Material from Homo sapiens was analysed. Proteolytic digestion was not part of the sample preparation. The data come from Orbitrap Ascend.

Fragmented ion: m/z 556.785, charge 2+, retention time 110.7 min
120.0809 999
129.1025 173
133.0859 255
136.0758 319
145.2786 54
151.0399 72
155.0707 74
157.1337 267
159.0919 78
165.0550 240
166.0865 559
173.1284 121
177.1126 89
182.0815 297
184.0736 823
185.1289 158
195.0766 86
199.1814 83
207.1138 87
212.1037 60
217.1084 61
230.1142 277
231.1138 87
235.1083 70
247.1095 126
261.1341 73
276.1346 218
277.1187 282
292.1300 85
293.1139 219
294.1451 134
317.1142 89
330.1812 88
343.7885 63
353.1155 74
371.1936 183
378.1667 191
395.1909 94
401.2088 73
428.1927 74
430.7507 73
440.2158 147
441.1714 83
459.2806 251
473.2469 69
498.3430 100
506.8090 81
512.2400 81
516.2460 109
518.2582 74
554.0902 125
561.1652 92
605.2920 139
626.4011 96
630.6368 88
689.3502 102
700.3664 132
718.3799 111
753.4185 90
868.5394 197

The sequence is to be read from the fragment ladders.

A precursor at m/z 556.785 with charge 2+ means a neutral mass of 1111.555 Da.

y ladder from the C-terminus, baseline water + proton = 19.018:
y1 166.0865: +147.0687 = F
y2 294.1451: +128.0586 = Q
y3 395.1909: +101.0458 = T
Remainder from the last y ion to MH+: 717.37 = residues left unassigned

b-ion ladder, read starting at the N-terminus, from a single proton (1.007):
b2 185.1289: +184.1216 = tentatively A + L/I, order unknown
b(n) 371.1936: +186.0647 = tentatively W, or A + D, or E + G, order unknown
b(n) 518.2582: +147.0646 = F
b(n) 605.2920: +87.0338 = S
b(n) 718.3799: +113.0879 = L/I
Gap between the last b ion and the whole peptide (MH+, less water): 376.17 = residues left unassigned

Partial sequence: [gap 184.1216][gap 186.0647]FSLTQF. Each L may be isoleucine.

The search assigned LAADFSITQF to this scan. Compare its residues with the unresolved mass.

184.1216: LA, 184.121 by calculation
186.0647: AD, 186.064 by calculation
Calculated mass 1111.555 Da; observed 1111.555 Da.

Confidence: confident
Interpreted peaks: {"166.0865": "y1", "294.1451": "y2", "395.1909": "y3", "185.1289": "b2", "371.1936": "b4", "518.2582": "b5", "605.2920": "b6", "718.3799": "b7", "276.1346": "y2-H2O", "277.1187": "y2-NH3", "378.1667": "y3-NH3", "700.3664": "b7-H2O", "157.1337": "a2", "120.0809": "Imm-F"}